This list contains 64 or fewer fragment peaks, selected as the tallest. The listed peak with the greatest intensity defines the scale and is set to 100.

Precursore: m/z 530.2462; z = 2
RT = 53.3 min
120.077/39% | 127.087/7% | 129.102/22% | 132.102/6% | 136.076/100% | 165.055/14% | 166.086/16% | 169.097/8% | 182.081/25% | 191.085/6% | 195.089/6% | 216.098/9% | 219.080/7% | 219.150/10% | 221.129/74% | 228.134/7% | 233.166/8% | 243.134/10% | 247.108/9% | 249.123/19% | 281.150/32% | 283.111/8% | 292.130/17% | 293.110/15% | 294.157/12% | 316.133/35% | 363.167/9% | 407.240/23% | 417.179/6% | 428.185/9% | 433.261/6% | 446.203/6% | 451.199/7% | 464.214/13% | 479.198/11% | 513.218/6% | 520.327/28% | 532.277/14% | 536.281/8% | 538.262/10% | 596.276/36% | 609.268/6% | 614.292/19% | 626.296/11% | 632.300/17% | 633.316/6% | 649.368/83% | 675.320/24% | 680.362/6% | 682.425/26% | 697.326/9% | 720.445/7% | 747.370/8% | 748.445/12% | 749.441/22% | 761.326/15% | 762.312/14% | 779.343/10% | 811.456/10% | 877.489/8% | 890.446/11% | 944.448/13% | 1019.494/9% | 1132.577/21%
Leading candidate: TFNTPAM(+15.99)YV [very strong, 99%]
PTMs: oxidation on M7 | Calculated mass: 1058.4743 Da | Mass error: +3.4 ppm | Matched intensity: 42% | Cleavages seen: 5 of 8 | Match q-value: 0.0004 | Order not shown by the fragments: T1-F2, P5-A6, Y8-V9
Assigned peaks:
136.08 imm Y
221.13 a2
249.12 b2
281.15 y2
316.13 internal-PAM(+15.99)
363.17 b3
417.18 internal-TPAM(+15.99)
428.19 y3
446.20 b4-H2O
464.21 b4
479.20 internal-PAM(+15.99)Y
532.28 y5-CH4SO
596.28 y5
614.29 b6-H2O
632.30 b6
697.33 y6
747.37 y7-CH4SO
761.33 b7-H2O
762.31 b7-NH3
779.34 b7

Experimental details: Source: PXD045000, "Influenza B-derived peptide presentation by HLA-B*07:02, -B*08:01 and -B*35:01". Organism of origin: Homo sapiens. The study identifies influenza B virus peptides presented by HLA-B*07:02, -B*08:01 and -B*35:01, using C1R B-lymphoblastoid cells transfected with each allele, infected with influenza B or left uninfected, and profiling HLA class I immunopeptidomes. This deposit holds the uninfected C1R.B*07:02 and C1R.B*35:01 samples, each split into 9 peptide fraction pools. Recorded for this sample: strain: C1R.B*35:01; material: B-lymphoblastoid cells; genotype: transfected with HLA-B*35:01; treatment: uninfected; extract: HLA class I peptides immunopurified with W6/32 antibody; fraction: pool 2. Enzyme: none (no digestion step). Recorded on Q Exactive.